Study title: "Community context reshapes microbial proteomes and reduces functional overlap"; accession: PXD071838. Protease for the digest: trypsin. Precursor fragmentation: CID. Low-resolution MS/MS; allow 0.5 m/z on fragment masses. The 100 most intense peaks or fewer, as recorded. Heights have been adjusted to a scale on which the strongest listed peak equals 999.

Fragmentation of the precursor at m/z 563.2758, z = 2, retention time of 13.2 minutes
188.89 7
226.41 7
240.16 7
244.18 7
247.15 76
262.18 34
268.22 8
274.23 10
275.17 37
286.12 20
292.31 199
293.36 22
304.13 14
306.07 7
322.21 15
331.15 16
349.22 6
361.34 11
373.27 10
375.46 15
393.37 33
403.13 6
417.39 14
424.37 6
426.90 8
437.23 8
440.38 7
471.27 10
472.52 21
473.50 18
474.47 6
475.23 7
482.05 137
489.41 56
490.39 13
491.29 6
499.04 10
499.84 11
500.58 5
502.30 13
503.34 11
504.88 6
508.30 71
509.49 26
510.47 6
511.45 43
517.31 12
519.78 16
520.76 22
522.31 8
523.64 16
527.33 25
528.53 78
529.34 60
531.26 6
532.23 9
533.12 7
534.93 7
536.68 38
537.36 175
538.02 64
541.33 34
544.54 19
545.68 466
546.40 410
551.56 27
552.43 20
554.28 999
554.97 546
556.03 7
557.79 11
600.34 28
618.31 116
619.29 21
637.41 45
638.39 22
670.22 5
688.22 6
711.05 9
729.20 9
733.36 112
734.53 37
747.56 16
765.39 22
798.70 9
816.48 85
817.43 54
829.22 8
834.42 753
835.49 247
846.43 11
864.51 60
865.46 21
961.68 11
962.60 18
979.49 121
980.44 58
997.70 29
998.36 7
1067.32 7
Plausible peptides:
1. YKTDEQVDK (prob. 99%)
PTMs: none | Elemental formula: C48H76N12O19 | Mass error: +1.8 ppm | Explained intensity: 54% | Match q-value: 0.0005 | From protein: Cellobiose phosphorylase (SAMN02745229_03501, A0A1M6DC32) | Order taken from the database: none
Ion assignments:
262.18,y2+
489.41,y4+
618.31,y5+
733.36,y6+
834.42,y7+
482.05,y8++
292.31,b2+
393.37,b3+
508.30,b4+
637.41,b5+
765.39,b6+
864.51,b7+
979.49,b8+
600.34,y5-H2O+
816.48,y7-H2O+
275.17,b2-NH3+
554.28,prec-H2O++
490.39,y4+ M+1
509.49,b4+ M+1
638.39,b5+ M+1
734.53,y6+ M+1
835.49,y7+ M+1
865.46,b7+ M+1
980.44,b8+ M+1